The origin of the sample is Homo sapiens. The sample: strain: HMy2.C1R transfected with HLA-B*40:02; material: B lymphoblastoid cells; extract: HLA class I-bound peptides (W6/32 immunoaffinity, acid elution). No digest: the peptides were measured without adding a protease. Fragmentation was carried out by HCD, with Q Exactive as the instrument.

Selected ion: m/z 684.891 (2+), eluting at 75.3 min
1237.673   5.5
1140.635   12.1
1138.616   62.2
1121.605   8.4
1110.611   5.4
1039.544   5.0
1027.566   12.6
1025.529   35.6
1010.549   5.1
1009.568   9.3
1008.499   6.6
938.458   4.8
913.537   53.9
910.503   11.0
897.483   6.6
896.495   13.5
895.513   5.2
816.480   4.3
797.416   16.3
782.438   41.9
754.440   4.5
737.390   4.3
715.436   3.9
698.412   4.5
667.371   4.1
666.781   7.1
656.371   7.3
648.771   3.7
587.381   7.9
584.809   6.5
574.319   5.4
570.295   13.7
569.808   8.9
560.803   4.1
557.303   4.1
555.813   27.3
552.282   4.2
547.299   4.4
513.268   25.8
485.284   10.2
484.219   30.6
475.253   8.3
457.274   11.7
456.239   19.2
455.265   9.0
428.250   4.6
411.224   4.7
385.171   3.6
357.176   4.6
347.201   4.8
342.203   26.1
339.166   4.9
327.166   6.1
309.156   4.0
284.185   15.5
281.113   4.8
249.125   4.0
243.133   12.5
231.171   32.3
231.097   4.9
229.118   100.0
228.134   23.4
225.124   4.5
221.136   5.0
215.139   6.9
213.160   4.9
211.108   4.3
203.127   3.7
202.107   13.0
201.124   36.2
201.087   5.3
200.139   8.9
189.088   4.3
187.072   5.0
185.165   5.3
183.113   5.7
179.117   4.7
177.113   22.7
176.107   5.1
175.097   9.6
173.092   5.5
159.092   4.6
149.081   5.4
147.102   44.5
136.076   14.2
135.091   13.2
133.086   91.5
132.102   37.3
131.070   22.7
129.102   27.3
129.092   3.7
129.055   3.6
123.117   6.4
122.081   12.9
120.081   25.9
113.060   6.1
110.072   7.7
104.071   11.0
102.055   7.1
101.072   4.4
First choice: VELNPTQKDLVL [high, 99%]
Modified residues: none
Molecular formula: C61H105N15O20
Cleavages seen: 10 of 11
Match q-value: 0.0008
Fragment ions: imm(Q) 101.072, imm(E) 102.055, y1 132.102, internal-LN-28 200.139, a2 201.124, b2-18 211.108, y2-18 213.160, internal-EL-28 215.139, internal-EL-18 225.124, internal-LN 228.134, b2 229.118, y2 231.171, internal-EL 243.133, internal-PTQ-18 309.156, internal-PTQ 327.166, internal-ELN-18 339.166, b3 342.203, internal-ELN 357.176, a4 428.250, internal-PTQK 455.265, b4 456.239, y8^2 457.274, b9^2 513.268, b10-18^2 560.803, b10^2 569.808, y5 587.381, y6-17 698.412, y6 715.436, y7 816.480, y8-18 895.513, y8-17 896.495, b8 910.503, y8 913.537, b9-17 1008.499, y9-18 1009.568, y9-17 1010.549, b9 1025.529, y9 1027.566, a10 1110.611, b10 1138.616, b11 1237.673